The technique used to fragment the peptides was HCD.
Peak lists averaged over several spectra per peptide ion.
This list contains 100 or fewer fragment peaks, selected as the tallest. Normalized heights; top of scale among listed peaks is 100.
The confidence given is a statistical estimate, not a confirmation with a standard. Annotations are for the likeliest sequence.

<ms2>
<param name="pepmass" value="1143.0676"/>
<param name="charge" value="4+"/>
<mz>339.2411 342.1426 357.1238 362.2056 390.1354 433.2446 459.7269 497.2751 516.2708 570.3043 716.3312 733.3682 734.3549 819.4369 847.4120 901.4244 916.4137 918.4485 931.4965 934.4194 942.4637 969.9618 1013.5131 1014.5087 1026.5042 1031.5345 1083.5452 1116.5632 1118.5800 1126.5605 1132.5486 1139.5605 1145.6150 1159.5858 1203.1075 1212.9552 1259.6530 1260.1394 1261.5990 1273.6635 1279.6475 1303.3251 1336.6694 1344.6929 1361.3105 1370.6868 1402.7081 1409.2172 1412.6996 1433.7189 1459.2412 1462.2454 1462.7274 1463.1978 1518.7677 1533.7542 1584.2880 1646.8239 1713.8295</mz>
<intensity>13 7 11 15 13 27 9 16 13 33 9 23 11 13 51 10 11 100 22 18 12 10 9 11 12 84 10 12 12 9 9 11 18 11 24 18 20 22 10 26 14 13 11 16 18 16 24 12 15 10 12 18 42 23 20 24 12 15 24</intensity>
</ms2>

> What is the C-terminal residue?
K, lysine.

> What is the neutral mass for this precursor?
It comes to 4568.241 Da, via (m/z − 1.00728) × 4.

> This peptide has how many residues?
Residues: 42.

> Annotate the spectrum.
339.2411: internal-PLK, 342.1426: b4-18, 362.2056: y3, 390.1354: internal-MEE, 433.2446: y4, 459.7269: y8^2, 516.2708: y9^2, 570.3043: y5, 716.3312: b8-18, 733.3682: y6, 847.4120: y7, 901.4244: y8-17, 916.4137: b10-18, 918.4485: y8, 934.4194: b10, 969.9618: b19^2, 1013.5131: y9-18, 1014.5087: y9-17, 1026.5042: b20^2, 1031.5345: y9, 1126.5605: b22^2, 1159.5858: y20^2, 1203.1075: y21^2, 1259.6530: y22^2, 1260.1394: y22^2 isotope, 1273.6635: y11, 1279.6475: b36^3, 1336.6694: y36^3, 1344.6929: y24^2, 1402.7081: y12, 1409.2172: y25^2, 1412.6996: b27^2, 1462.2454: b28^2, 1462.7274: b28^2 isotope, 1518.7677: b29^2, 1533.7542: y13, 1584.2880: b30^2, 1646.8239: y14

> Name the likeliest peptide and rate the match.
ANSSTTTAAEPLKMSYVEGLLSSNQKDVLMEEIIANYHANTK
Chance of being right: 99%
Close rivals: nothing close

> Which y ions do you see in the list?
y3, y4, y5, y6, y7, y8, y9, y11, y12, y13, y14, y20, y21, y22, y24, y25 and y36.

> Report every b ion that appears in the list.
b10, b19, b20, b22, b27, b28, b29, b30 and b36.

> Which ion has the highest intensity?
The peak at m/z 918.4485 comes from y8, that is, the last 8 residues (ANYHANTK), charge 1+.